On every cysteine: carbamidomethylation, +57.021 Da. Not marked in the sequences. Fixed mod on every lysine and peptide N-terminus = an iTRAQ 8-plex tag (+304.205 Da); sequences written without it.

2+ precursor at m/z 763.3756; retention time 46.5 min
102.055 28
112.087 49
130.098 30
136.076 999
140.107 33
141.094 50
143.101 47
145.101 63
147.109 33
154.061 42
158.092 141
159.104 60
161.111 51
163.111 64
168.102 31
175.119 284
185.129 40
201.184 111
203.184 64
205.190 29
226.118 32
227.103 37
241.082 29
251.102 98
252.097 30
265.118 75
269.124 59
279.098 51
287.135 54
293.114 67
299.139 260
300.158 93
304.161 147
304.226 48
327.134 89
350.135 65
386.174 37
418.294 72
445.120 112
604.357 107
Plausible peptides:
- IADYYYEER	very strong, 99%
Modified residues: only the fixed ones | Molecular formula: C63[13C]7H100N15[15N]O22 | Theoretical neutral mass: 1524.7403 Da | Error: -2.4 ppm | Share of listed intensity explained: 68% | Bonds covered: 4 of 8 | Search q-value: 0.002 | Protein: Nucleoporin NUP188 (Nup188, F1LRC6) | Location: 125-133
Fragment matches: 102.055 imm. E, 112.087 imm. R-NH3, 136.076 imm. Y, 158.092 y1-NH3, 175.119 y1, 251.102 int(DY-CO), 265.118 int(YE-CO), 279.098 int(DY), 287.135 y2-NH3, 293.114 int(YE), 299.139 int(YY-CO), 304.161 y2, 327.134 int(YY), 350.135 int(ADY), 418.294 b1, 604.357 b3

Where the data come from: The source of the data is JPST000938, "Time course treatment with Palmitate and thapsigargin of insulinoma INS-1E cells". The sample under study is from Rattus rattus. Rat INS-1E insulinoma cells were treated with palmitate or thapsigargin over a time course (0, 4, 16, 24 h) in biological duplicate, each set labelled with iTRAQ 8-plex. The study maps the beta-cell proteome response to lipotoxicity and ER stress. Sample conditions: material: INS-1E insulinoma cells; strain: INS-1E. Proteins were cut into peptides with trypsin. The instrument in this experiment was LTQ Orbitrap Velos; ions were fragmented by HCD.